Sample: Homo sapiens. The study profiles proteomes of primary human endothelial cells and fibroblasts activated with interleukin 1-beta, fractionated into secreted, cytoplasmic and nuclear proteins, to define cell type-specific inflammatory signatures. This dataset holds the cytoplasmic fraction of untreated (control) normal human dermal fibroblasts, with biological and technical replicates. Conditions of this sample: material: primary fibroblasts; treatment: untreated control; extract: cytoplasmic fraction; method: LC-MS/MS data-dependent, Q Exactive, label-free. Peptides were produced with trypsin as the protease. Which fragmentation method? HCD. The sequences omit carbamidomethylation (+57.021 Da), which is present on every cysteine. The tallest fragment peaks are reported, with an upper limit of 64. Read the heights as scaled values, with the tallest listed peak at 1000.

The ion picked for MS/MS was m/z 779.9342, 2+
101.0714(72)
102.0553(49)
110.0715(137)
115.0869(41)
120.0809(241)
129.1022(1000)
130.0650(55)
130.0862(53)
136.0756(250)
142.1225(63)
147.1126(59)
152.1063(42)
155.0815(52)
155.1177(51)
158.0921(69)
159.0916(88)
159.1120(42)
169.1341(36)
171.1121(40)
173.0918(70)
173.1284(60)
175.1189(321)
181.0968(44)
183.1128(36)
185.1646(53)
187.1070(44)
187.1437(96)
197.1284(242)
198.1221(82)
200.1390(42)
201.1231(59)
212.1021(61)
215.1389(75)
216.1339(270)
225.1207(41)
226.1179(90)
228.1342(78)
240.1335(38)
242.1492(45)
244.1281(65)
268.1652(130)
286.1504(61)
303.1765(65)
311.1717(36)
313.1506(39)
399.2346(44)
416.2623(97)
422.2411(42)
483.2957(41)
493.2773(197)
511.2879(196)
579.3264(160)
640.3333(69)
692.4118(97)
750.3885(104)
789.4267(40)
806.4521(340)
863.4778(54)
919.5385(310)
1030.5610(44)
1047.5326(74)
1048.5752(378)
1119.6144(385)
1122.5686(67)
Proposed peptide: [Gln->pyro-Glu]-QLSKAEINLYLQR
Certainty: 99%
Mods: cyclisation to pyroglutamate on the N-terminus; Elemental formula: C70H115N19O21; Monoisotopic mass: 1557.8515 Da; Backbone bonds with an ion: 10 of 12; Neutral mass: 1557.854 Da
Matched peaks:
101.0714  Q immonium
102.0553  E immonium
136.0756  Y immonium
158.0921  y1-NH3
173.1284  LS-CO internal
175.1189  y1
183.1128  LS-H2O internal
197.1284  a2
198.1221  SK-H2O internal
200.1390  KA internal
201.1231  LS internal
216.1339  SK internal
225.1207  b2
228.1342  IN internal
242.1492  LQ internal
286.1504  y2-NH3
303.1765  y2
399.2346  y3-NH3
416.2623  y3
422.2411  b4-H2O
483.2957  a5
493.2773  b5-H2O
511.2879  b5
579.3264  y4
640.3333  b6
692.4118  y5
789.4267  y6-NH3
806.4521  y6
919.5385  y7
1030.5610  y8-H2O
1048.5752  y8
1119.6144  y9